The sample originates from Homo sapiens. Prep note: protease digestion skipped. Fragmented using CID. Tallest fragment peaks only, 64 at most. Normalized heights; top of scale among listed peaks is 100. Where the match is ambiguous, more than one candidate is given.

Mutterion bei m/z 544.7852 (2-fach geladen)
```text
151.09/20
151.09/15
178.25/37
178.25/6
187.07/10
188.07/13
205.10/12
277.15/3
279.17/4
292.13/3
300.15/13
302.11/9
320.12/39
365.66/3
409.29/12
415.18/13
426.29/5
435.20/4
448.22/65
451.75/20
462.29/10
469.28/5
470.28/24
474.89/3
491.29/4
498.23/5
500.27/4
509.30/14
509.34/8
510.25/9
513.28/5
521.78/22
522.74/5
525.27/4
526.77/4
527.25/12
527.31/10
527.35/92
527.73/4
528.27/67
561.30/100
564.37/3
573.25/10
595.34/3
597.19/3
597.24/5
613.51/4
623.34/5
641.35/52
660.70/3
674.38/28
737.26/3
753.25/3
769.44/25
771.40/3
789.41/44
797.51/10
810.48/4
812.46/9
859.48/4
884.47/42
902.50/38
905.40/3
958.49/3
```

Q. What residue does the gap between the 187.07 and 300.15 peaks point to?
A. With a residue mass of 113.08, leucine or isoleucine (L/I) matches the gap of 113.08.

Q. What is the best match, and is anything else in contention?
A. GELDILKDW
Estimated confidence: 99%

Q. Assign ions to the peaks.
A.
205.10: y1
320.12: y2
448.22: y3
561.30: y4
674.38: y5
789.41: y6
902.50: y7
451.75: y7 2+
187.07: b2
300.15: b3
415.18: b4
528.27: b5
641.35: b6
769.44: b7
884.47: b8
302.11: y2-H2O
771.40: y6-H2O
510.25: b5-H2O
623.34: b6-H2O
500.27: a5

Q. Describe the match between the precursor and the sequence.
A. Using the theoretical m/z of 544.7848, one obtains an error of +0.8 ppm.

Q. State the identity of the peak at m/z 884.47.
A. The ion observed at m/z 884.47 is b8. It represents the first 8 residues (GELDILKD), charge 1+.